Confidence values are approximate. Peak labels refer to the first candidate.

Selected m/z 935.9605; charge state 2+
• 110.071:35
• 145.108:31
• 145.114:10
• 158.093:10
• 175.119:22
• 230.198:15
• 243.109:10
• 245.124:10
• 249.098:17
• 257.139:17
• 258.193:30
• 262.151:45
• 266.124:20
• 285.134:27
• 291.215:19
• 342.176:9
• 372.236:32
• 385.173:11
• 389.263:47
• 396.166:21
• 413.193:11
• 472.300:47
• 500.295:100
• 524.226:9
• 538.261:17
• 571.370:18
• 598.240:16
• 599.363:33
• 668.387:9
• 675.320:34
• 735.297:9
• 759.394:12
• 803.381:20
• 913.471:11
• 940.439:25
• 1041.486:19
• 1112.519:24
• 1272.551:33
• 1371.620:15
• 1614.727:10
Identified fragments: {"175.119": "y1", "262.151": "y2", "538.261": "y4", "675.320": "y5", "803.381": "y6", "940.439": "y7", "1041.486": "y8", "1112.519": "y9", "1272.551": "y10", "1371.620": "y11", "258.193": "b1", "372.236": "b2", "500.295": "b3", "599.363": "b4", "759.394": "b5", "158.093": "y1-NH3", "245.124": "y2-NH3", "913.471": "b7-H2O", "230.198": "a1", "472.300": "a3", "571.370": "a4", "243.109": "internal-NQ", "257.139": "internal-HF-CO", "266.124": "internal-HQ", "285.134": "internal-HF", "342.176": "internal-NQV", "413.193": "internal-QHF", "110.071": "imm(H)", "145.108": "intact tag"}
Putative peptide: (+144.10)-LNQVC(+57.02)ATHQHFESR [0.99]
Chemical formula: C76[13C]3H123N26[15N]O24S
From protein: Unconventional myosin-Ib (Myo1b, P46735)
Location: 479-492
Residues the ladder does not order: F11-E12

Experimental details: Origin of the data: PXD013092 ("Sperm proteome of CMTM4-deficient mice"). The sample comes from Mus musculus. Sample conditions: material: sperm; itraq mix: Cmtm4 knockout and wild type. Proteins were subjected to digestion with trypsin. Spectrometer: Q Exactive.